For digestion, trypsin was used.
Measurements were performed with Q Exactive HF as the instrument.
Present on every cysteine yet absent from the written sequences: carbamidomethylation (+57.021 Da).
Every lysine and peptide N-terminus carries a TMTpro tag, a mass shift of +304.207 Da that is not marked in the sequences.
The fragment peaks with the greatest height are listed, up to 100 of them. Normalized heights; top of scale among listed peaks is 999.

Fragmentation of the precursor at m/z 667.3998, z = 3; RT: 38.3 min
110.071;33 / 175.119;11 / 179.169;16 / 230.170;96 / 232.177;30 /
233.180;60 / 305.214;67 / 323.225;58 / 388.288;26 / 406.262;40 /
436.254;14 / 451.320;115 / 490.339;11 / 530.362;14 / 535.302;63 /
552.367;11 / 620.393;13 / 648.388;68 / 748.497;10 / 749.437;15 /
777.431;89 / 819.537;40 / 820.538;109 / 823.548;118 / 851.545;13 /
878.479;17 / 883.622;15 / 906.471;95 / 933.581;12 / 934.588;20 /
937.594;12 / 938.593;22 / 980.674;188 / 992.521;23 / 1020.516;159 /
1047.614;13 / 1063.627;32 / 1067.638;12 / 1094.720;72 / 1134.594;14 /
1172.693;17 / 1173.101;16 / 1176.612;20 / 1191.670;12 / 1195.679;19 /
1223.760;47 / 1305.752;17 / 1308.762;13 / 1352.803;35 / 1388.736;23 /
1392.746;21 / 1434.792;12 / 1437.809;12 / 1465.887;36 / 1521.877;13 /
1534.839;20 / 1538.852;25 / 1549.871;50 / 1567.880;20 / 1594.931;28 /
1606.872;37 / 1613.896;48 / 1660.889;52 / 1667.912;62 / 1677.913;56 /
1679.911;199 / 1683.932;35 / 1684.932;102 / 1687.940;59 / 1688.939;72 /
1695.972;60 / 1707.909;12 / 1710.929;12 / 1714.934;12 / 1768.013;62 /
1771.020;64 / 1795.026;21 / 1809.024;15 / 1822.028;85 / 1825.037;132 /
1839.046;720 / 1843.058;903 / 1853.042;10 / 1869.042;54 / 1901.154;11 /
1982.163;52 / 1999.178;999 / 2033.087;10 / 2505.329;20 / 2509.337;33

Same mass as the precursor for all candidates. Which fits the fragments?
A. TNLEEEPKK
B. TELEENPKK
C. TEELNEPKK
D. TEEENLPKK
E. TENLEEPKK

The answer is B. Ion types: b and y; matched: 7 for A, 15 for B, 11 for C, 9 for D and 9 for E.

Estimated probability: 99%
Fragment matches: y3 = 980.67, b6 = 1020.52, y1 = 451.32, b5 = 906.47, b4 = 777.43, y4 = 1094.72, b3 = 648.39, intact tag = 305.21, b2 = 535.30, b8 = 1549.87, y5 = 1223.76, b1 = 406.26, y7 = 1465.89, y6 = 1352.80, y8 = 1594.93, a6 = 992.52, a5 = 878.48, y2 = 883.62, a4 = 749.44, a8 = 1521.88, a3 = 620.39